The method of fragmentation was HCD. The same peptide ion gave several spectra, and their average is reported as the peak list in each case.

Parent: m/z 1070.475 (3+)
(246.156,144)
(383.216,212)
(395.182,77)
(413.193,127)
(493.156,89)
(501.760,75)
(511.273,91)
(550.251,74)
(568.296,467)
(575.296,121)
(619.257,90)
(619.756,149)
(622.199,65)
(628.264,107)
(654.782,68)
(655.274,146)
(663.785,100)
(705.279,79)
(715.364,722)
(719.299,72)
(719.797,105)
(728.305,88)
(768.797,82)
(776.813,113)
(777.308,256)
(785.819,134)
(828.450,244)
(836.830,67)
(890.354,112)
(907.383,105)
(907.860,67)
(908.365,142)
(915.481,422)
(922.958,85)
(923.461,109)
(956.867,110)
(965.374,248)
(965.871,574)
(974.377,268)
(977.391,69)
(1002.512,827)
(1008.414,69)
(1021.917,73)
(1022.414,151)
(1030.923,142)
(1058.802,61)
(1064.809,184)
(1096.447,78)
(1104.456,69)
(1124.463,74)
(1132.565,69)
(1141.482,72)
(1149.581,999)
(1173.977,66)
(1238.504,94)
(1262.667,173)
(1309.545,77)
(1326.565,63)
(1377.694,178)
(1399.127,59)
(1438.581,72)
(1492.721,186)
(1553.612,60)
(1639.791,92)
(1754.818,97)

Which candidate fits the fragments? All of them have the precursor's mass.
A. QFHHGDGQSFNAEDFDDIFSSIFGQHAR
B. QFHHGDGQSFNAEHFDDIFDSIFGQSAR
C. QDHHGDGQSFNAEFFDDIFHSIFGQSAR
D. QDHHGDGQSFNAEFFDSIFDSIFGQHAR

Which one? A, QFHHGDGQSFNAEDFDDIFSSIFGQHAR. b and y ions that find a matching peak: 29 for A, 11 for B, 13 for C and 11 for D.

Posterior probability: 99%
Marked peaks: {"y(2)": 246.156, "y(3)": 383.216, "b(3)-H2O": 395.182, "b(3)": 413.193, "int(DFDD)": 493.156, "y(9)(2+)": 501.760, "y(4)": 511.273, "b(4)": 550.251, "y(5)": 568.296, "y(10)(2+)": 575.296, "b(11)-H2O(2+)": 619.257, "b(11)-NH3(2+)": 619.756, "b(11)(2+)": 628.264, "b(12)-H2O(2+)": 654.782, "b(12)-NH3(2+)": 655.274, "b(12)(2+)": 663.785, "b(6)-NH3": 705.279, "y(6)": 715.364, "b(13)-H2O(2+)": 719.299, "b(13)-NH3(2+)": 719.797, "b(13)(2+)": 728.305, "b(14)-H2O(2+)": 776.813, "b(14)-NH3(2+)": 777.308, "b(14)(2+)": 785.819, "y(7)": 828.450, "b(8)-NH3": 890.354, "b(8)": 907.383, "b(16)-H2O(2+)": 907.860, "b(16)-H2O(2+) isotope": 908.365, "y(8)": 915.481, "b(17)-H2O(2+)": 965.374, "b(17)-NH3(2+)": 965.871, "b(17)(2+)": 974.377, "b(9)-NH3": 977.391, "y(9)": 1002.512, "b(18)-H2O(2+)": 1021.917, "b(18)-NH3(2+)": 1022.414, "b(18)(2+)": 1030.923, "precursor-NH3(3+)": 1064.809, "b(19)(2+)": 1104.456, "b(10)-NH3": 1124.463, "y(10)-NH3": 1132.565, "b(10)": 1141.482, "y(10)": 1149.581, "b(11)-NH3": 1238.504, "y(11)": 1262.667, "b(12)-NH3": 1309.545, "b(12)": 1326.565, "y(12)": 1377.694, "y(25)(2+)": 1399.127, "b(13)-NH3": 1438.581, "y(13)": 1492.721, "b(14)-NH3": 1553.612, "y(14)": 1639.791, "y(15)": 1754.818}